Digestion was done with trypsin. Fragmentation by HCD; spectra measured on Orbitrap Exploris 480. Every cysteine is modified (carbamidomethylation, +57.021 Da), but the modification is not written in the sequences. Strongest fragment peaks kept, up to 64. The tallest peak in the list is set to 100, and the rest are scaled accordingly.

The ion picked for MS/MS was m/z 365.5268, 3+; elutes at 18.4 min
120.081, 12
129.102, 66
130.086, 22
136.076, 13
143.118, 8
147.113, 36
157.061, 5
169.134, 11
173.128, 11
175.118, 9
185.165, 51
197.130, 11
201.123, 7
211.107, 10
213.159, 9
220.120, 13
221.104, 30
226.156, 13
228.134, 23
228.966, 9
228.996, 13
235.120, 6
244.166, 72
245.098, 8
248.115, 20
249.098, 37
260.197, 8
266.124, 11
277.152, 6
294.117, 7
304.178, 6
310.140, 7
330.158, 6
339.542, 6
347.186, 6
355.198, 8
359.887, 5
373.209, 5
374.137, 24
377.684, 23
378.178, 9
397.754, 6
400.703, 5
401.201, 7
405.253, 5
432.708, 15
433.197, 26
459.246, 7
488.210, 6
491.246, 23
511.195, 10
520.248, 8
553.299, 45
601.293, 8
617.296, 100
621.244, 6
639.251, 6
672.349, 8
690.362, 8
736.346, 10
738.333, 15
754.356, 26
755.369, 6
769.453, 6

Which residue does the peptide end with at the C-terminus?
It is lysine (K).

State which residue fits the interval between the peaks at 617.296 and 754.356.
The difference is 137.060, which corresponds to histidine (H), residue mass 137.059.

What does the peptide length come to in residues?
9 residues in total.

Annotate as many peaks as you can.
[(129.102, "y1-H2O"), (130.086, "y1-NH3"), (147.113, "y1"), (185.165, "a2"), (213.159, "b2"), (226.156, "y2-H2O"), (228.134, "int VQ"), (235.120, "int HP"), (244.166, "y2"), (245.098, "int PM[Oxidation]"), (266.124, "int QH"), (355.198, "y3-H2O"), (373.209, "y3"), (374.137, "int PM[Oxidation]E"), (377.684, "y6++"), (432.708, "y7-H2O++"), (433.197, "y7-NH3++"), (459.246, "y8-CH4SO++"), (491.246, "y8++"), (511.195, "int HPM[Oxidation]E"), (520.248, "y4"), (553.299, "y5-CH4SO"), (617.296, "y5"), (690.362, "y6-CH4SO"), (736.346, "y6-H2O"), (754.356, "y6")]

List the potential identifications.
IVQHPM[Oxidation]EPK 0.99

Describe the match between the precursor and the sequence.
The m/z calculates to 365.5269, so the error is -0.4 ppm.

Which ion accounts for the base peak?
The peak at m/z 617.296 is assigned to y5, which represents the last 5 residues (PMEPK), charge 1+.

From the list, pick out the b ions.
b2.

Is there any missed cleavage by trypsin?
There are none.